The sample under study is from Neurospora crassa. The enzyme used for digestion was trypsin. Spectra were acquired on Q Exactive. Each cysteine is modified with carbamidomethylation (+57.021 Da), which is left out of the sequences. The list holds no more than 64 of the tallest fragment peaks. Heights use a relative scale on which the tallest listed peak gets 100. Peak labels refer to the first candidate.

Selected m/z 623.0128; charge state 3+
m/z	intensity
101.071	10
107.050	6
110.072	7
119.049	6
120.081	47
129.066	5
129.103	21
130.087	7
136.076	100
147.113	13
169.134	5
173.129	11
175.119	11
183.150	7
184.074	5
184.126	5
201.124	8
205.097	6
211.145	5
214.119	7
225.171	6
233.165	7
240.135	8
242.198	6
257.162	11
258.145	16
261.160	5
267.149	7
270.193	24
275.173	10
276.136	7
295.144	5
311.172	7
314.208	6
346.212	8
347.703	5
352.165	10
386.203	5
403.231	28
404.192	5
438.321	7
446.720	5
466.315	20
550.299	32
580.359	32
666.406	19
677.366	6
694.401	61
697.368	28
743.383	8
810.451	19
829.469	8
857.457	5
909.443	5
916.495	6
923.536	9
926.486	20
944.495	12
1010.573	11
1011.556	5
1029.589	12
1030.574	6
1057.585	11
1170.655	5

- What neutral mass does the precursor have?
  A neutral mass of 1866.017 Da follows from (m/z − 1.00728) × 3.

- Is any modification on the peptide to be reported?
  No, nothing to report.

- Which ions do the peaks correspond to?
  147.113 y1, 275.173 y2, 346.212 y3, 403.231 y4, 550.299 y5, 697.368 y6, 810.451 y7, 923.536 y8, 1010.573 y9, 270.193 b2, 184.126 b3 2+, 466.315 b4, 580.359 b5, 694.401 b6, 347.703 b6 2+, 857.457 b7, 944.495 b8, 1057.585 b9, 1170.655 b10, 129.103 y1-H2O, 130.087 y1-NH3, 257.162 y2-H2O, 258.145 y2-NH3, 386.203 y4-NH3, 175.119 b3-H2O 2+, 926.486 b8-H2O, 242.198 a2, 438.321 a4, 666.406 a6, 829.469 a7, 1029.589 a9, 129.066 internal GA, 173.129 internal SL-CO, 183.150 internal IP-CO, 201.124 internal SL, 205.097 internal FG, 211.145 internal IP, 214.119 internal VN, 233.165 internal LF-CO, 261.160 internal LF, 267.149 internal FF-CO, 276.136 internal FGA, 295.144 internal FF, 311.172 internal PVN, 314.208 internal SLL, 352.165 internal FFG, 404.192 internal FGAQ, 101.071 imm(Q), 120.081 imm(F), 136.076 imm(Y)

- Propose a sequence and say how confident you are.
  RIPVNNYSLLFFGAQK 0.99

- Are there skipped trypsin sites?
  1 missed: after R1.